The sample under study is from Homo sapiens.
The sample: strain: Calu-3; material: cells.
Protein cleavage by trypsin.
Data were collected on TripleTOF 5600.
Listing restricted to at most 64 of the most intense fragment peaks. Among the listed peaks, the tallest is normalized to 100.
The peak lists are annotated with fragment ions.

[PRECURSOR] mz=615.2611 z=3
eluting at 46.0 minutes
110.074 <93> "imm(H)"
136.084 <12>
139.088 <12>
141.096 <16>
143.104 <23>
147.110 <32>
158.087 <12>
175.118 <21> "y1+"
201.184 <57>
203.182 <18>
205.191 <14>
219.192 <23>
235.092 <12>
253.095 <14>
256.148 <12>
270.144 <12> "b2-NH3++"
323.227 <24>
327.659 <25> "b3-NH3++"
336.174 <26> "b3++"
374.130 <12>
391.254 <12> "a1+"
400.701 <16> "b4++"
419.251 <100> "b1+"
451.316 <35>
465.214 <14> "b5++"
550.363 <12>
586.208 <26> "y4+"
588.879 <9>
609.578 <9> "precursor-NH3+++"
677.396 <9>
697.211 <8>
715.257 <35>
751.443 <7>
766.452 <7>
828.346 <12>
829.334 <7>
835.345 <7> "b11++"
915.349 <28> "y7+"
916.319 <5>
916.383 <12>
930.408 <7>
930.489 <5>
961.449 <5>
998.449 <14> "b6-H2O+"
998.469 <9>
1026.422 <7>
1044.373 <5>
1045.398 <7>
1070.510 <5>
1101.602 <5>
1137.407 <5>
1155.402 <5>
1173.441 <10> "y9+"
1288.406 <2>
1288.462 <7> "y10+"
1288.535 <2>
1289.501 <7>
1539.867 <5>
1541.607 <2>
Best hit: [+304.2054]-NHDEESLEC[+45.9877]LC[+45.9877]R
Confidence: almost certain, 99%
PTMs: an iTRAQ 8-plex tag on the N-terminus, methylthio (MMTS) blocking on C9 and methylthio (MMTS) blocking on C11; Molecular formula: C65[13C]7H118N21[15N]O26S4; Explained intensity: 44%; Backbone bonds with an ion: 7 of 11; Precursor neutral mass: 1842.761 Da; Residues the ladder does not order: S6-E8, C9-C11